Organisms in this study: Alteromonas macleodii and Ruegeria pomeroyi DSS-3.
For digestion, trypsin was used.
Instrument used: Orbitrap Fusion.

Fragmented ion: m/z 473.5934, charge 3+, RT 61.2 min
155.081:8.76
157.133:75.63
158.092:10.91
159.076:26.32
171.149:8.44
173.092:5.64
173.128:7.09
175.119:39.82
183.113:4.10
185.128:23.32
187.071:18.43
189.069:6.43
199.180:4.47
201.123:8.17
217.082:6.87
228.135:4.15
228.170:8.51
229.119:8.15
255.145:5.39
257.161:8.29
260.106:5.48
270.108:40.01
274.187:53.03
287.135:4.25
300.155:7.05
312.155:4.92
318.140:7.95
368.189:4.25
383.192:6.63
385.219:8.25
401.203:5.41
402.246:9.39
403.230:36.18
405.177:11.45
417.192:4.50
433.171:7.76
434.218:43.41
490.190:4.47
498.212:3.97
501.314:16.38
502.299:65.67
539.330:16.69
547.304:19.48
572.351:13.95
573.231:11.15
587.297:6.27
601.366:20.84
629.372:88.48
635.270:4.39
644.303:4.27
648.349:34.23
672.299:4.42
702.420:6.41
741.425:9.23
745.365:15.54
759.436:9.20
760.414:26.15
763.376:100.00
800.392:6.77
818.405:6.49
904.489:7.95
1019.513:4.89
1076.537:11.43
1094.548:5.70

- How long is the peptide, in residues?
  Peptide length = 13 residues.

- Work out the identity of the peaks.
  175.119 (y1), 274.187 (y2), 403.230 (y3), 502.299 (y4), 601.366 (y5), 702.420 (y6), 759.436 (y7), 1094.548 (y10), 228.170 (b2), 818.405 (b8), 158.092 (y1-NH3), 257.161 (y2-NH3), 385.219 (y3-H2O), 741.425 (y7-H2O), 904.489 (y8-H2O), 1019.513 (y9-H2O), 1076.537 (y10-H2O), 587.297 (y11-H2O^2+), 183.113 (b4-NH3^2+), 800.392 (b8-H2O), 270.108 (internal-PGD), 433.171 (internal-PGDY), 490.190 (internal-PGDYG)

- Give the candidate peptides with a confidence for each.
  VKPGDYGTVVEVR
Match probability: 99%